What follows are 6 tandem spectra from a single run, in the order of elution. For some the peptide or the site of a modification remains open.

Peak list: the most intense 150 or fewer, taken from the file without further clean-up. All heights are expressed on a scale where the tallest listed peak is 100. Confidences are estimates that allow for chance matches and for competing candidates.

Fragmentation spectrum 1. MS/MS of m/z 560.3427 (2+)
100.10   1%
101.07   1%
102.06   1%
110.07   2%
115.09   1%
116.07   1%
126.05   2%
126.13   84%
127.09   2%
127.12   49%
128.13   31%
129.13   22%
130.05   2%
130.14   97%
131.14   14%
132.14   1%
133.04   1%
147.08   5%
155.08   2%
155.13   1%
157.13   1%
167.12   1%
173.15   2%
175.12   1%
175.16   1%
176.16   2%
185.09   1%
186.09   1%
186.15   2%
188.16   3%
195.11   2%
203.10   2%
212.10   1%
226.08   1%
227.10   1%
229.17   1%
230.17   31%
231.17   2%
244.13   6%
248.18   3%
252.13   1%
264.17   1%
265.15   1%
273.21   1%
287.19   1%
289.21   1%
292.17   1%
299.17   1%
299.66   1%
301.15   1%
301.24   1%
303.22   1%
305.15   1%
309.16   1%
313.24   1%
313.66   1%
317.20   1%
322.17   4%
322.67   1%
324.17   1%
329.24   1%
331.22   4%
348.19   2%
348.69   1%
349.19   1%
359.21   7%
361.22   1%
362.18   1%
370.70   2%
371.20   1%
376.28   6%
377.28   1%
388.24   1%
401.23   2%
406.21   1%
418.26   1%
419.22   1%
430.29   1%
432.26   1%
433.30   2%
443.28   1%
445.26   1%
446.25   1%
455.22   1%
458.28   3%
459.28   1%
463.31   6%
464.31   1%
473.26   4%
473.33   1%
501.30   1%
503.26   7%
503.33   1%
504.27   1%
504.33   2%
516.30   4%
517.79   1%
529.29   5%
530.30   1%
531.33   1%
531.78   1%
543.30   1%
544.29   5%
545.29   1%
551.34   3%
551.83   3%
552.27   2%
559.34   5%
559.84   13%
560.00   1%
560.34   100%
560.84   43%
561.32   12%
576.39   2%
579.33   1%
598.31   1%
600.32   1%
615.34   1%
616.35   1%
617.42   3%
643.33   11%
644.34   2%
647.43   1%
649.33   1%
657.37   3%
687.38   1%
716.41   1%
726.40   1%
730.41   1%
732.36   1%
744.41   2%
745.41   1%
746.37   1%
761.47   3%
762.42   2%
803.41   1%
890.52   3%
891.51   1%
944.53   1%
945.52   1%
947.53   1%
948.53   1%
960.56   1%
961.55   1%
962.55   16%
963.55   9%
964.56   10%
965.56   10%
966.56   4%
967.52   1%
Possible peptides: {"[+229.1629]-SADIAGK[+229.1629]": "70%"}
Fragment ions: reporter = 126.13 | reporter = 127.12 | reporter = 128.13 | reporter = 129.13 | reporter = 130.14 | reporter = 131.14 | reporter M+1 = 132.14 | whole tag = 230.17 | whole tag M+1 = 231.17 | a1 = 289.21 | b1 = 317.20 | y1 = 376.28 | y1 M+1 = 377.28 | b2 = 388.24 | y2 = 433.30 | b3 = 503.26 | b3 M+1 = 504.27 | y3 = 504.33 | p-H2O²⁺ = 551.34 | p-NH3²⁺ = 551.83 | p²⁺ = 560.34 | p²⁺ M+1 = 560.84 | b4 = 616.35 | y4 = 617.42 | b5 = 687.38 | a6 = 716.41 | b6-H2O = 726.40 | b6 = 744.41 | b6 M+1 = 745.41

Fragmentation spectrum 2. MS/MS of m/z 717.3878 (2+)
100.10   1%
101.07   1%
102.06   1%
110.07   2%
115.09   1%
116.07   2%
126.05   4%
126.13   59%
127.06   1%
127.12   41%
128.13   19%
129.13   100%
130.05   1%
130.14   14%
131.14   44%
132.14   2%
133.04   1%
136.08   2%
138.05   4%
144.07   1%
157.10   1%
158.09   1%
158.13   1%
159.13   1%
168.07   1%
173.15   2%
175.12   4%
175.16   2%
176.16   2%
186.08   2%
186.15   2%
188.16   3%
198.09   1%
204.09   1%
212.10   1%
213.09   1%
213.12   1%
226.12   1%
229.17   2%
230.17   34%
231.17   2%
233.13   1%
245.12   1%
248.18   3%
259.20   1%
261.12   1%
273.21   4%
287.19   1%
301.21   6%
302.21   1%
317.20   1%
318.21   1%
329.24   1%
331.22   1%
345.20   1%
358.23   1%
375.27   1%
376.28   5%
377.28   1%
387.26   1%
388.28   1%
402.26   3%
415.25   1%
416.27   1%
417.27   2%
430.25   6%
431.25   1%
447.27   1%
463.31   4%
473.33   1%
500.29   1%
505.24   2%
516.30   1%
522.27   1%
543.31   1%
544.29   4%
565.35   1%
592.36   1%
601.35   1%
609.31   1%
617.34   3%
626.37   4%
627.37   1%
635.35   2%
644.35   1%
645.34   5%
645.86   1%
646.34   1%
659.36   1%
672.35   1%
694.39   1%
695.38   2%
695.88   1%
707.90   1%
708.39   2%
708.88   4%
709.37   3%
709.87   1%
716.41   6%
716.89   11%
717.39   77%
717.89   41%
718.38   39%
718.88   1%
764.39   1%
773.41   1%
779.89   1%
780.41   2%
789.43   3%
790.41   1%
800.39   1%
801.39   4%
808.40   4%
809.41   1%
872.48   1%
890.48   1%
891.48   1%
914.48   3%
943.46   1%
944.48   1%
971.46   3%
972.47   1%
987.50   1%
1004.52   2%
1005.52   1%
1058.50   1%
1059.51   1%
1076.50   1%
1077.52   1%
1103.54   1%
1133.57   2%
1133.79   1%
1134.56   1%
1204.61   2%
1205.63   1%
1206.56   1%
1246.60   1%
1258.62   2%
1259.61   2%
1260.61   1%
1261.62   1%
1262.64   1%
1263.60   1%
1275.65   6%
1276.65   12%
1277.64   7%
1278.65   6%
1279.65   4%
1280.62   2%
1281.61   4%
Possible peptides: {"[+229.1629]-AENTYYSK[+229.1629]": "99%"}
Calculated monoisotopic mass: 1432.7604 Da
Backbone bonds with an ion: 7 of 7
Taxon: Equus caballus
Fragment ions: imm(E) = 102.06 | reporter = 126.13 | reporter = 127.12 | reporter = 128.13 | reporter = 129.13 | reporter = 130.14 | reporter = 131.14 | reporter M+1 = 132.14 | imm(Y) = 136.08 | whole tag = 230.17 | whole tag M+1 = 231.17 | a1 = 273.21 | b1 = 301.21 | b1 M+1 = 302.21 | y1 = 376.28 | y1 M+1 = 377.28 | a2 = 402.26 | b2 = 430.25 | b2 M+1 = 431.25 | y2 = 463.31 | a3 = 516.30 | b3 = 544.29 | a4 = 617.34 | y3 = 626.37 | y3 M+1 = 627.37 | b4 = 645.34 | b4 M+1 = 646.34 | p-H2O²⁺ = 708.39 | p²⁺ = 717.39 | p²⁺ M+1 = 717.89 | a5 = 780.41 | y4 = 789.43 | b5 = 808.40 | b5 M+1 = 809.41 | y5 = 890.48 | y5 M+1 = 891.48 | a6 = 943.46 | b6 = 971.46 | b6 M+1 = 972.47 | y6-NH3 = 987.50 | y6 = 1004.52 | b7 = 1058.50 | y7 = 1133.57

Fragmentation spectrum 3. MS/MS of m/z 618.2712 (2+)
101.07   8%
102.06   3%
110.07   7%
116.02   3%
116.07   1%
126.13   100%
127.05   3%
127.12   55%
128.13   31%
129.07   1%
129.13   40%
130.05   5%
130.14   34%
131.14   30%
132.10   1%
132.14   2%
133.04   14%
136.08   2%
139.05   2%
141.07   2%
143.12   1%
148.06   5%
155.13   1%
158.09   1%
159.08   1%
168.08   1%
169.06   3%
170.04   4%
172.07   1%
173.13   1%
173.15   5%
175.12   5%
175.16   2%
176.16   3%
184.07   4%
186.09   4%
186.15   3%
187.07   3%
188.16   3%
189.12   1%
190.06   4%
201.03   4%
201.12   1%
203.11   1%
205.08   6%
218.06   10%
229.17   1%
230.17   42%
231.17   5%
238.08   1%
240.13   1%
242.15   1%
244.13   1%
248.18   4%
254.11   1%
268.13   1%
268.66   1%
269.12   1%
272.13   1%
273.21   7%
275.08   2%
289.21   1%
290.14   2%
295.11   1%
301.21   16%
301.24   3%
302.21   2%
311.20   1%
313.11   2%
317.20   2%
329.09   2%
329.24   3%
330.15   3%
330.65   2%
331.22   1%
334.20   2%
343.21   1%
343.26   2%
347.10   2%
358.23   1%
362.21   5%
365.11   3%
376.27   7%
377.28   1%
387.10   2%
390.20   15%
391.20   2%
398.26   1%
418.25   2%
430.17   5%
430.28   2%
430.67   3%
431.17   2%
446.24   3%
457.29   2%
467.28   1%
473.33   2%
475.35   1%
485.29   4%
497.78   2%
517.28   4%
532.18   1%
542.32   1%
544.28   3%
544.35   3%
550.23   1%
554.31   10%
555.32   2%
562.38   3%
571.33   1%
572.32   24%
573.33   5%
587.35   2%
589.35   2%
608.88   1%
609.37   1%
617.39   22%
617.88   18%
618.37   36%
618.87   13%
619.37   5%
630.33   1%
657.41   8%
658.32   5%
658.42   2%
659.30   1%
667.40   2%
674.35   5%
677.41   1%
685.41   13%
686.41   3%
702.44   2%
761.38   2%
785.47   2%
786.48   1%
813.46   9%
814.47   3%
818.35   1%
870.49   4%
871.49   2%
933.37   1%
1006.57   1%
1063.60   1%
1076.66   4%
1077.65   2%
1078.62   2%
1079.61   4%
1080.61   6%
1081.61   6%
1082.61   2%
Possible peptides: {"[+229.1629]-C[+57.0215]PGNC[+57.0215]DNGL": "50%", "[+229.1629]-C[+57.0215]PGNC[+57.0215]DNGI": "5%"}
The I/L forms fit the peaks equally well.
Fragment ions for the leading candidate: reporter = 126.13 | reporter = 127.12 | reporter = 128.13 | reporter = 129.13 | reporter = 130.14 | reporter = 131.14 | y1 = 132.10 | reporter M+1 = 132.14 | imm(C(cam)) = 133.04 | y2 = 189.12 | whole tag = 230.17 | whole tag M+1 = 231.17 | a1 = 362.21 | b1 = 390.20 | b1 M+1 = 391.20 | b3 = 544.28 | b4 = 658.32 | b5 = 818.35 | b6 = 933.37

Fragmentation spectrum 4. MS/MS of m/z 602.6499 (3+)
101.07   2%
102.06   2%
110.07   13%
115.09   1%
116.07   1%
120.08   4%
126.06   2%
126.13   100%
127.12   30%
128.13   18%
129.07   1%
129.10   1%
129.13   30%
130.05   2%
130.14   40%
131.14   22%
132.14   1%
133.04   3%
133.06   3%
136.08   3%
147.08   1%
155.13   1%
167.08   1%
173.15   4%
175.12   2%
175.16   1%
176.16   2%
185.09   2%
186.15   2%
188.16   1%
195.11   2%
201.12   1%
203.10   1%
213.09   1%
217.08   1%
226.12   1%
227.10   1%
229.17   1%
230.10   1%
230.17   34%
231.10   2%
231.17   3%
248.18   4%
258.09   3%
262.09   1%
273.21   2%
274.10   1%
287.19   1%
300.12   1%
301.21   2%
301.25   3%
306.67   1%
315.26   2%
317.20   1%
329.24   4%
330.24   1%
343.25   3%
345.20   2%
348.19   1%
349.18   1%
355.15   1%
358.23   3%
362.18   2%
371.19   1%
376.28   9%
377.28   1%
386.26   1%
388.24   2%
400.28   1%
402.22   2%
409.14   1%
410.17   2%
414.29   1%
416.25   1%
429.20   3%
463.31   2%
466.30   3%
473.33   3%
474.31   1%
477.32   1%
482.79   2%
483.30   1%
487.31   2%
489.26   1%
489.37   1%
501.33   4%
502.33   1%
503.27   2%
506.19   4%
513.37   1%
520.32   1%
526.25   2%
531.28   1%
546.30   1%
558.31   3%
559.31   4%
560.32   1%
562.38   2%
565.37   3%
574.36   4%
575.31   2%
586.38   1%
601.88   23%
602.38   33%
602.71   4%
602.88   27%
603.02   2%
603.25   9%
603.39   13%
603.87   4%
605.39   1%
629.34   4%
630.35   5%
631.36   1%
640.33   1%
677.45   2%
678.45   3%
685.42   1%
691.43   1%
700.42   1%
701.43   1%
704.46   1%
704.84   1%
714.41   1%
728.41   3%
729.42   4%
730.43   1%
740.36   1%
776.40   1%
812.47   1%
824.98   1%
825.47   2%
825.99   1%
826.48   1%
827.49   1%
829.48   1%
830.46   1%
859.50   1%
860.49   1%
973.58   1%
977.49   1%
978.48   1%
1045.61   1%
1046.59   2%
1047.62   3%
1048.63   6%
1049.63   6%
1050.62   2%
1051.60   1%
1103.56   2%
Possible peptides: {"[+229.1629]-WC[+57.0215]TVSNHEVSK[+229.1629] as its M+1 isotope": "20%", "[+229.1629]-WC[+57.0215]TVSN[+0.9840]HEVSK[+229.1629]": "10%"}
Deamidation and a 13C precursor both add about 1 Da.
Fragment ions for the leading candidate: imm(E) = 102.06 | imm(H) = 110.07 | reporter = 126.13 | reporter = 127.12 | reporter = 128.13 | reporter = 129.13 | reporter = 130.14 | reporter = 131.14 | reporter M+1 = 132.14 | imm(C(cam)) = 133.04 | whole tag = 230.17 | whole tag M+1 = 231.17 | y1 = 376.28 | y1 M+1 = 377.28 | b1 = 416.25 | y2 = 463.31 | y3 = 562.38 | y4 = 691.43 | b4 = 776.40 | b6 = 977.49 | b6 M+1 = 978.48

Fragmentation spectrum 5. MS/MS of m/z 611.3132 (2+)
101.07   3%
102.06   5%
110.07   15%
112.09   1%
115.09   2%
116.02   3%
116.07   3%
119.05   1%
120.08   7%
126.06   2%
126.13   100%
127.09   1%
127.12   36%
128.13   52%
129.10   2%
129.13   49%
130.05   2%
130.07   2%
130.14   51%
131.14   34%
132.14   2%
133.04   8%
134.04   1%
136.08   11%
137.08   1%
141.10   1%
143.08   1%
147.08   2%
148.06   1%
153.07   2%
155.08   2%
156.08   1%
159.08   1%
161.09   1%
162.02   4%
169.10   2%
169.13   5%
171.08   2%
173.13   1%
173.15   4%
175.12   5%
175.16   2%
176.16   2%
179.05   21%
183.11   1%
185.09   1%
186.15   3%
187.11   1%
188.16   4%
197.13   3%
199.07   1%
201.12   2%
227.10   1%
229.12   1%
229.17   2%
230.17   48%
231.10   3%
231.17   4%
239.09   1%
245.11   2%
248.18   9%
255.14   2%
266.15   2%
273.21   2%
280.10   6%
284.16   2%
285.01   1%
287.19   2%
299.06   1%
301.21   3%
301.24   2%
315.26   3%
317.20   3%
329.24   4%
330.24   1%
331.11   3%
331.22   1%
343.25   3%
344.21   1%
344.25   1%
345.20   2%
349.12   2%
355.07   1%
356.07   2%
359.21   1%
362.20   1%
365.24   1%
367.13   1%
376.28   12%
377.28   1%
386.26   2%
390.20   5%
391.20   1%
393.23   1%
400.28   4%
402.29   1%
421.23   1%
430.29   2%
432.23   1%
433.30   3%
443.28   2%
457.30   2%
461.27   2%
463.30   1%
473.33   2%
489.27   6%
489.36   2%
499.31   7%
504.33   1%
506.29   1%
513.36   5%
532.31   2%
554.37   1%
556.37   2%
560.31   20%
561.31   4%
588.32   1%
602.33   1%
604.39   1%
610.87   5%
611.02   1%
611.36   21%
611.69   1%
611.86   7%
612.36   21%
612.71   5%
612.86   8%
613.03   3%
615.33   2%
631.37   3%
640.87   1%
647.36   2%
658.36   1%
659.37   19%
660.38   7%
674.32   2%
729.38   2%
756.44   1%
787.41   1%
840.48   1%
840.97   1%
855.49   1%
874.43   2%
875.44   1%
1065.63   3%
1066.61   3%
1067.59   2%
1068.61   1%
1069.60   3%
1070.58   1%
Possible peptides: {"[+229.1629]-C[+57.0215]VAVPVSTC[+57.0215]": "99%"}
Calculated monoisotopic mass: 1220.6096 Da
Backbone bonds with an ion: 7 of 8
Taxon: Equus caballus
Fragment ions: reporter = 126.13 | reporter = 127.12 | reporter = 128.13 | reporter = 129.13 | reporter = 130.14 | reporter = 131.14 | reporter M+1 = 132.14 | imm(C(cam)) = 133.04 | imm(C(cam)) M+1 = 134.04 | y1 = 179.05 | whole tag = 230.17 | whole tag M+1 = 231.17 | internal-PVS-H2O = 266.15 | y2 = 280.10 | internal-PVS = 284.16 | y3-H2O = 349.12 | a1 = 362.20 | y3 = 367.13 | b1 = 390.20 | b1 M+1 = 391.20 | a2 = 461.27 | b2 = 489.27 | a3 = 532.31 | b3 = 560.31 | b3 M+1 = 561.31 | b4 = 659.37 | b4 M+1 = 660.38 | b6 = 855.49

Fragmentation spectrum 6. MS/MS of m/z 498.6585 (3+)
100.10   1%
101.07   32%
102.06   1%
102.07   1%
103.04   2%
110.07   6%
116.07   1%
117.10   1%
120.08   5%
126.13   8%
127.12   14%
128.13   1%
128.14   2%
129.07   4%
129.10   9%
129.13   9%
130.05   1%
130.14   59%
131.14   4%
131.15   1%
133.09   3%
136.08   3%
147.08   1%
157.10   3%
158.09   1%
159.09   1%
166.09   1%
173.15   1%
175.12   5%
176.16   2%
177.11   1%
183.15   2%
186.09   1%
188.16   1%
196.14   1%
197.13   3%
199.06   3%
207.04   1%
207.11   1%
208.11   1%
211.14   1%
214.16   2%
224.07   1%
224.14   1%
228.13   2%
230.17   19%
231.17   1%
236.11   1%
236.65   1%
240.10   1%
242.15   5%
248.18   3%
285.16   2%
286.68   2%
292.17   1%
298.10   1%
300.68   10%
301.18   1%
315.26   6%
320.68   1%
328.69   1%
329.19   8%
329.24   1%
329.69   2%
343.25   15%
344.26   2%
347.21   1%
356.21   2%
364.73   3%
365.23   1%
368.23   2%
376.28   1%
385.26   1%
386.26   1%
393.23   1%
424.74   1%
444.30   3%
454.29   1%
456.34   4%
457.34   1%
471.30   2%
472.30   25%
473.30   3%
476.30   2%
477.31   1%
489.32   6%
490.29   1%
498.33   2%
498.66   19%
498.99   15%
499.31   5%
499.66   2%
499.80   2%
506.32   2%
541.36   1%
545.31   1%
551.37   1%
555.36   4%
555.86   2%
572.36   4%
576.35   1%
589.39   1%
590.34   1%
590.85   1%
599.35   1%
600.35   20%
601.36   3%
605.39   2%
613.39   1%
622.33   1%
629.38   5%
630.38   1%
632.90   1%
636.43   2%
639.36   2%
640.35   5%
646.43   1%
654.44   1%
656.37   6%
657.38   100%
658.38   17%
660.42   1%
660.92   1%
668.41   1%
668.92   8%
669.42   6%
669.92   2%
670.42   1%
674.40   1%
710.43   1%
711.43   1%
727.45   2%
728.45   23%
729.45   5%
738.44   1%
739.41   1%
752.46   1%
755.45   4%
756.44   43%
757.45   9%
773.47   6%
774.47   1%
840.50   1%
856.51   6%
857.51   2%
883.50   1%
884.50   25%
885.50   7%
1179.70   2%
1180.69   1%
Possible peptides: {"[+229.1629]-YLVFK[+229.1629]PLR": "45%"}
Fragment ions: imm(F) = 120.08 | reporter = 126.13 | reporter = 127.12 | reporter = 128.13 | reporter = 128.14 | reporter = 129.13 | reporter = 130.14 | reporter = 131.14 | reporter = 131.15 | imm(Y) = 136.08 | y1-NH3 = 158.09 | y1 = 175.12 | whole tag = 230.17 | whole tag M+1 = 231.17 | y3-NH3 = 368.23 | y3 = 385.26 | b1 = 393.23 | p³⁺ = 498.66 | p³⁺ M+1 = 498.99 | b2 = 506.32 | y7²⁺ = 551.37 | b5²⁺ = 555.36 | b5²⁺ M+1 = 555.86 | b3 = 605.39 | b7²⁺ = 660.42 | b7²⁺ M+1 = 660.92

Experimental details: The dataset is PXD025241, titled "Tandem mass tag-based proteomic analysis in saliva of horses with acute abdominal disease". Sample source (organism): Equus caballus. Experimental condition: material: saliva; mixed conditions: acute abdominal disease and healthy horses with pooled internal standard. Proteins were cut into peptides with trypsin. Instrument: Q Exactive Plus.